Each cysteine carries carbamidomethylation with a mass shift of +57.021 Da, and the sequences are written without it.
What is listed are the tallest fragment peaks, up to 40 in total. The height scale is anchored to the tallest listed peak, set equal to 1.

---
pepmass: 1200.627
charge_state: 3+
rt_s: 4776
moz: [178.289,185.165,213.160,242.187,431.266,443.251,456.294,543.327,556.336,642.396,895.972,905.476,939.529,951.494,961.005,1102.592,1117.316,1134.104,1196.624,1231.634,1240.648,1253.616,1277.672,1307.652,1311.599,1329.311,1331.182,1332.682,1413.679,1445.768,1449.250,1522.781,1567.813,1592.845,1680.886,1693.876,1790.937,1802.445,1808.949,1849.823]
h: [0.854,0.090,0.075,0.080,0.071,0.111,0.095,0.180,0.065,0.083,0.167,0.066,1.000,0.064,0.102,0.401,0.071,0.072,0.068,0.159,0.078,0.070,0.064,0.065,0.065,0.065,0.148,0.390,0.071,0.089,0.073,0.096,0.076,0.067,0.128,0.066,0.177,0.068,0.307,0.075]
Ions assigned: y4 = 456.29, y5 +S = 543.33, y6 +V = 642.40, y9 +PAE = 939.53, y10 +Y = 1102.59, y11 +E = 1231.63, y12 +T = 1332.68, y13 +I = 1445.77, y14 +F = 1592.85, y15 +T = 1693.88, y16 +P = 1790.94, y16 2+ = 895.97, y23 2+ = 1277.67, y26 2+ +DEV = 1449.25, y27 2+ +F = 1522.78, b2 +IV = 213.16, b4 +TE = 443.25, b5 +I = 556.34, b14 = 1567.81, b15 +I = 1680.89, b16 2+ +Q[Deamidated] = 905.48, b23 2+ = 1331.18, y17-H2O 2+ = 951.49, b22-H2O 2+ = 1240.65, a2 = 185.17
Leading candidate: IVTEIFDEVAEAHLIQ[Deamidated]PTFITEYPAEVSPLAR 0.95
Mods: deamidation on Q16
Monoisotopic mass: 3598.8447 Da
Backbone bonds with an ion: 18 of 31
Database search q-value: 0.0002
Protein match: Lysine--tRNA ligase, heat inducible (lysU, P0A8N6)
Taxon: Escherichia coli
Measured neutral mass: 3598.859 Da
Order not fixed by the main ion series: I1-V2, T3-E4, D7-V9, A10-L14, P24-E26, P29-R32

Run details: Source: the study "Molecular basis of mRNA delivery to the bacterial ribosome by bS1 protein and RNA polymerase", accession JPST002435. Sampled organism(s): Escherichia coli. The sample: fraction: peptide SEC fraction 5. Digestion of the proteins employed trypsin. Acquired on Orbitrap Fusion Lumos with HCD.